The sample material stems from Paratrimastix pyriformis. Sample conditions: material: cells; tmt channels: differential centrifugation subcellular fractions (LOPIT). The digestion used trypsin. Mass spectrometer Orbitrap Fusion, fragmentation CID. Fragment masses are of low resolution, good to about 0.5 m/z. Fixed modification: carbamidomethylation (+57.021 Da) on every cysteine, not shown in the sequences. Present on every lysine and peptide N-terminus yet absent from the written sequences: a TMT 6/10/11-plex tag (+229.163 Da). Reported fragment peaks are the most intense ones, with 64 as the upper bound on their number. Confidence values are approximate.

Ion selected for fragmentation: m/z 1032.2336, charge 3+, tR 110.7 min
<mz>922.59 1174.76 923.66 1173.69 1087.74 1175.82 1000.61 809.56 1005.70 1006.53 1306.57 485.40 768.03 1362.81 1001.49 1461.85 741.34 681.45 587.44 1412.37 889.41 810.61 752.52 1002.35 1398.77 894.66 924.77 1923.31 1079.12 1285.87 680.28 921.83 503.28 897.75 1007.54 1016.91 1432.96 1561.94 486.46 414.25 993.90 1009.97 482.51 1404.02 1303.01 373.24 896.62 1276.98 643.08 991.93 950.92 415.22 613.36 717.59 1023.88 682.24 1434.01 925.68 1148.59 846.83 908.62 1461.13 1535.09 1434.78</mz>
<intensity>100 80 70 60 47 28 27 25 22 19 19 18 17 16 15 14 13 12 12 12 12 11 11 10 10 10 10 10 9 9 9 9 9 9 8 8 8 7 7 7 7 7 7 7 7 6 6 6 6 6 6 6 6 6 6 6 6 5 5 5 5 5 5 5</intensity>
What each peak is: 373.24 y3; 908.62 y8; 1005.70 y9; 503.28 y9++; 1173.69 y11; 587.44 y11++; 1432.96 y13; 414.25 b2; 485.40 b3; 681.45 b5; 752.52 b6; 922.59 b8; 1404.02 b12; 1535.09 b13; 768.03 b13++; 897.75 b15++; 1009.97 b17++; 1276.98 b22++; 1461.13 b26++; 809.56 b7 or y7; 894.66 a8 or y25+++; 486.46 b3 iso1; 923.66 b8 iso1; 1434.01 y13 iso1
Plausible peptides:
  AIAPVAGIPQQQMQMQPAPVEHAVVVR	0.99
Modified residues: only the fixed ones
Molecular formula: C134[13C]4H229N38[15N]O37S2
Explained intensity: 46%
Backbone bonds with an ion: 16 of 26
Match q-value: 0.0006
Source protein: Ribosome production factor 1 (PAPYR_6219, A0ABQ8UI52)
Observed mass: 3093.679 Da
Order not fixed by the main ion series: A1-I2, P4-V5, G7-I8, P9-Q12, V20-H22, A23-V24